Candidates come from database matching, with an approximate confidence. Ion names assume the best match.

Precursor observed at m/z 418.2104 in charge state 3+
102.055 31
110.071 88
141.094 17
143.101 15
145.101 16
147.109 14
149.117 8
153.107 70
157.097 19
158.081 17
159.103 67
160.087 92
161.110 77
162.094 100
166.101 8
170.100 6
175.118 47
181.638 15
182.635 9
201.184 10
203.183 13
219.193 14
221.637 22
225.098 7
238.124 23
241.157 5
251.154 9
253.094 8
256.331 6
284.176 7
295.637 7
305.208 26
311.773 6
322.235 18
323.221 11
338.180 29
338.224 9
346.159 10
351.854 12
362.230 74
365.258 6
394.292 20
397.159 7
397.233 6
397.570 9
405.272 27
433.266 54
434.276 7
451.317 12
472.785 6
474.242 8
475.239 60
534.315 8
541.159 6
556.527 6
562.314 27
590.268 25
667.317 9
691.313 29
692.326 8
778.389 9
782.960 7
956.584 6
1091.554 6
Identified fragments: 175.118 [y1+ +R] | 338.180 [y2+ +Y] | 475.239 [y3+ +H] | 238.124 [y3++] | 590.268 [y4+ +D] | 295.637 [y4++] | 691.313 [y5+ +T] | 346.159 [y5++] | 362.230 [b1+ +[iTRAQ8plex]-G] | 433.266 [b2+ +A] | 562.314 [b3+ +E] | 778.389 [b5+ +TD] | 405.272 [a2+] | 534.315 [a3+] | 102.055 [immonium E] | 110.071 [immonium H]
Possible sequences:
- [iTRAQ8plex]-GAETDHYR, confident
Monoisotopic mass: 1251.6151 Da
Bond coverage: 7 of 7
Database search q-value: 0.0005
Neutral mass: 1251.609 Da

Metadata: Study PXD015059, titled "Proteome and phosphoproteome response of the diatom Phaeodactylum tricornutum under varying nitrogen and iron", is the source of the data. The sample is from Phaeodactylum tricornutum. Sample details: material: cells. The proteins were cleaved with trypsin. Recorded on LTQ Orbitrap Velos.